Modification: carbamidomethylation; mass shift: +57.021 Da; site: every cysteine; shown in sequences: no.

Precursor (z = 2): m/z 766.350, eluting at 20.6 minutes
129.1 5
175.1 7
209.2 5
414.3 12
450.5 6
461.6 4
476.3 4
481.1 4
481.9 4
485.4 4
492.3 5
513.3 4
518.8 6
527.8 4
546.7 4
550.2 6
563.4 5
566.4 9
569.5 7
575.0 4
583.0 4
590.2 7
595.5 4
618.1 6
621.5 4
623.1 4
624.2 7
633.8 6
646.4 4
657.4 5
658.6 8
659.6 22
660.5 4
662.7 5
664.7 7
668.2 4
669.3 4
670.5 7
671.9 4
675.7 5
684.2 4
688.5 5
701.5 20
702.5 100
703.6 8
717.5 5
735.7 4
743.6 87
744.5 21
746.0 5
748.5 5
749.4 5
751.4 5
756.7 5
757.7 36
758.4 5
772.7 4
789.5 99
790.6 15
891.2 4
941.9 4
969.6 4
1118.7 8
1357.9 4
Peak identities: 175.1: y1, 563.4: y4, 789.5: y6, 1118.7: y9, 414.3: b4, 743.6: b7, 969.6: b9, 1357.9: b12, 757.7: p-H2O++, 744.5: b7 M+1, 790.6: y6 M+1
Assignment: ARADLTDPENCNR
Certainty: highly likely, 90%
Chemical formula: C59H98N22O24S | Calculated mass: 1530.6845 Da | Bond coverage: 4 of 12 | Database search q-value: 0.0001 | Neutral mass: 1530.685 Da

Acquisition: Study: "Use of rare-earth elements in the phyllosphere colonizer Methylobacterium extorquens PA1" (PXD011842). The sample was sourced from Methylorubrum extorquens PA1. Sample details: strain: PA1; material: bacterial cells. Protein cleavage by trypsin. How were the spectra acquired? On Orbitrap Fusion, using HCD. Low-resolution MS/MS; allow 0.5 m/z on fragment masses.